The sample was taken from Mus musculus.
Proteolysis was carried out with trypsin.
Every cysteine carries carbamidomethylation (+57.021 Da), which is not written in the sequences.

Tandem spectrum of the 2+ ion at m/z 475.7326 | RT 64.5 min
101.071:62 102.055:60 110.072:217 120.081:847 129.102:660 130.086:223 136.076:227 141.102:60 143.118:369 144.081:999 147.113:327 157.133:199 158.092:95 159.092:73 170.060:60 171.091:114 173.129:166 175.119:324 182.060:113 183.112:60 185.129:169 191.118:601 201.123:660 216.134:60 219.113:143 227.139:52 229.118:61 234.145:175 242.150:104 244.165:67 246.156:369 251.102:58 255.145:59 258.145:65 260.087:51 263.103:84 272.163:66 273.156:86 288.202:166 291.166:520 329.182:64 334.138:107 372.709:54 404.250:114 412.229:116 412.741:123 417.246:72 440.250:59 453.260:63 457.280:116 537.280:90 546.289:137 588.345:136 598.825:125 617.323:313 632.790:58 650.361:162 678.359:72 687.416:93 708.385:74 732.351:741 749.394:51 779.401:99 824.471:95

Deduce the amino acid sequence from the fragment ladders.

For precursor m/z 475.7326 and charge 2+: neutral mass 949.451 Da.

y-ion ladder, read starting at the C-terminus, from H2O plus a proton (19.018):
y1 175.119: +156.101 = R
y2 288.202: +113.083 = L/I
y3 417.246: +129.044 = E
y4 546.289: +129.043 = E
y5 617.323: +71.034 = A
y6 732.351: +115.028 = D
MH+ minus the last y ion: 218.11 = a gap that may be A + F (this step gives no order)

b ions: N-terminus first, starting mass one proton (1.007):
b2 219.113: +218.106 = a gap that may be A + F (this step gives no order)
b3 334.138: +115.025 = D

These singly charged ions give only part of the sequence: {218.106}DAEELR. L = Leu or Ile.

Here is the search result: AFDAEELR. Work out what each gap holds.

- AF: calculated 218.106, observed 218.106
Peptide mass: 949.451 Da (calculated).

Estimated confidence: almost certain
Marked peaks: {"imm. E": 102.055, "imm. F": 120.081, "y1-NH3": 158.092, "y1": 175.119, "a2": 191.118, "b2": 219.113, "y2": 288.202, "b3": 334.138, "y3": 417.246, "y4": 546.289, "y5": 617.323, "y6": 732.351}